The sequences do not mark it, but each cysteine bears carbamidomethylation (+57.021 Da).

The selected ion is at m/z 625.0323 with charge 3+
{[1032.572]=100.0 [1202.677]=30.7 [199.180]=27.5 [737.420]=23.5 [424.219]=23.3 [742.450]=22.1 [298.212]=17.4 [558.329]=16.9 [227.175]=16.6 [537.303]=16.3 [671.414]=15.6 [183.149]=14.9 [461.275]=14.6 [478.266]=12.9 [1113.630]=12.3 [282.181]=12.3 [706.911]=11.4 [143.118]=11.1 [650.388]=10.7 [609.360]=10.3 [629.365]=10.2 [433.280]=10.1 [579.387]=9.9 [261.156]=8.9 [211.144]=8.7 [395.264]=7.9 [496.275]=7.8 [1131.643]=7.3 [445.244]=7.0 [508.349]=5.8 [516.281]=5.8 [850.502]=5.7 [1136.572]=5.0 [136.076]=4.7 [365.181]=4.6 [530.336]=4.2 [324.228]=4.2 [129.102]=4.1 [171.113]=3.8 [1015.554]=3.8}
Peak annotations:
mz,ion
261.16,y2
424.22,y3
537.30,y4
650.39,y5
737.42,y6
850.50,y7
1032.57,y9
1131.64,y10
1202.68,y11
706.91,y13(2+)
227.18,b2
298.21,b3
461.28,b4
558.33,b5
671.41,b6
742.45,b7
129.10,y1-18
1015.55,y9-17
1113.63,y10-18
199.18,a2
433.28,a4
530.34,a5
143.12,internal-AV-28
171.11,internal-AV
183.15,internal-PI-28
211.14,internal-PI
282.18,internal-PIA
445.24,internal-IAYP
136.08,imm(Y)
Proposed sequence: LIAYPIAVE[-18.0106]ALSLIYNK (0.90)
Calculated mass: 1872.0761 Da
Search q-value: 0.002
Protein match: Maltose/maltodextrin-binding periplasmic protein (malE, P0AEX9)
Protein positions: 129-145
Organism: Escherichia coli
Residues the ladder does not order: E9-A10, N16-K17

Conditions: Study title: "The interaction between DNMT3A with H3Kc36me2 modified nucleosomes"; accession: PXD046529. The origin of the sample is Homo sapiens. DNMT3A1(1-427):H3Kc36me2 nucleosome complex cross-linked with EDC/sulfo-NHS, high-MW SDS-PAGE bands excised, trypsin digested, StageTip desalted; EASY-Spray 50 cm C18 nanoLC, Orbitrap Fusion Lumos, DDA, HCD, high/high acquisition. Sample details: material: recombinant DNMT3A1 (1-427) in complex with H3Kc36me2 nucleosomes; treatment: EDC/sulfo-NHS cross-linking; extract: gel bands above DNMT3A1 1-427, tryptic digest. Digestion: trypsin. Run on Orbitrap Fusion Lumos.